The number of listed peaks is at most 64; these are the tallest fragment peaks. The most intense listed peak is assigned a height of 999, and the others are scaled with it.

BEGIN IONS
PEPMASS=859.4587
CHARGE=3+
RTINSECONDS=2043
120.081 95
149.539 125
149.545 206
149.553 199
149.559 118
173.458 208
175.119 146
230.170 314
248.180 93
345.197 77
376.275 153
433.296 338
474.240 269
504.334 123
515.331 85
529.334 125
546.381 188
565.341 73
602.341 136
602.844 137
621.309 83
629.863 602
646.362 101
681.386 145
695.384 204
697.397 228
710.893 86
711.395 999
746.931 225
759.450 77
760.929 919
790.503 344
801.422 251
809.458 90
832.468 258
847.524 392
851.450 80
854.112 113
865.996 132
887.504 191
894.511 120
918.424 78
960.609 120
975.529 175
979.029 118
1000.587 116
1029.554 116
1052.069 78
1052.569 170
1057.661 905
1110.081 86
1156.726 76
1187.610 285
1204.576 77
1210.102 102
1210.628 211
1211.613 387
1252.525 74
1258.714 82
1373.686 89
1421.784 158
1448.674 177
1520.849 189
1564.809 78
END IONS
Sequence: (tmt)-EDFPQK(tmt)WPDLLTEMVNR (90%)
Modified residues: a TMT 6/10/11-plex tag on the N-terminus and a TMT 6/10/11-plex tag on K6
Elemental formula: C111[13C]8H184N26[15N]2O33S
Calculated monoisotopic mass: 2575.3510 Da
Precursor mass error: +1.3 ppm
Explained intensity: 20%
Bonds covered: 7 of 16
Organism: Homo sapiens
Precursor neutral mass: 2575.354 Da
Fragment ions: y_1 = 175.119; y_8 = 975.529; y_10 = 1187.610; y_11 = 1373.686; y_15++ = 1052.069; b_2 = 474.240; b_3 = 621.309; b_6++ = 602.341; b_7++ = 695.384; b_9++ = 801.422; b_13++ = 1029.554; F immonium = 120.081; cleaved tag = 230.170; b_6++ isotope = 602.844; y_15++ isotope = 1052.569

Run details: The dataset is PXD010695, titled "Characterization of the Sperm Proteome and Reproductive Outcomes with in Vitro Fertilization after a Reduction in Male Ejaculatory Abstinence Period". Sample: Homo sapiens. Sample conditions: material: sperm from semen; clinical group: normal. Digestion enzyme: trypsin. Fragmentation: HCD; instrument: Orbitrap Fusion.